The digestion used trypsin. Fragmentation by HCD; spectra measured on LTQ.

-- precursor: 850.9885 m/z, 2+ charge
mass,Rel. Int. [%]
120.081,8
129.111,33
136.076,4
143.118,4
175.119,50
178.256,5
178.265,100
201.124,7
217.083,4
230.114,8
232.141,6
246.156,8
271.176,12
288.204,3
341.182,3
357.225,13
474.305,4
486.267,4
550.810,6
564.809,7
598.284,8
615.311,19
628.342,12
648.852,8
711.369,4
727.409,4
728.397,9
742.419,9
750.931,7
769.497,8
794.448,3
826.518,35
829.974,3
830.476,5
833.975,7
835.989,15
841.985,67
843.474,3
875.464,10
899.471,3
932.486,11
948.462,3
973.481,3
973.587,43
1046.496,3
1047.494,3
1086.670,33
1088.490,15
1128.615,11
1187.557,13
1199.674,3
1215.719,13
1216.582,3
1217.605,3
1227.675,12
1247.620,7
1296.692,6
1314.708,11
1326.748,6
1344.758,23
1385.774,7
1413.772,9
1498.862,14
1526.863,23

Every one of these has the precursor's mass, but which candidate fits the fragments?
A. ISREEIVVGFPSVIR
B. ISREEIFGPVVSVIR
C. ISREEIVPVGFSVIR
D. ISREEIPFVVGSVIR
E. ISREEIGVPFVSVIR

B, ISREEIFGPVVSVIR. Matched b and y fragment ions: 18 for A, 24 for B, 18 for C, 18 for D and 20 for E.

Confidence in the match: 0.99
Fragment ions:
120.081	F immonium
175.119	y1
201.124	b2
271.176	y2-NH3
288.204	y2
357.225	b3
474.305	y4
486.267	b4
564.809	b10 2+
598.284	b5-NH3
615.311	b5
648.852	b12-H2O 2+
711.369	b6-NH3
728.397	b6
742.419	y13-NH3 2+
750.931	y13 2+
769.497	y7
794.448	y14 2+
826.518	y8
841.985	precursor-H2O 2+
875.464	b7
932.486	b8
973.587	y9
1086.670	y10
1128.615	b10
1199.674	a11
1215.719	y11
1227.675	b11
1296.692	b12-H2O
1314.708	b12
1326.748	y12-H2O
1344.758	y12
1385.774	a13
1413.772	b13
1498.862	a14
1526.863	b14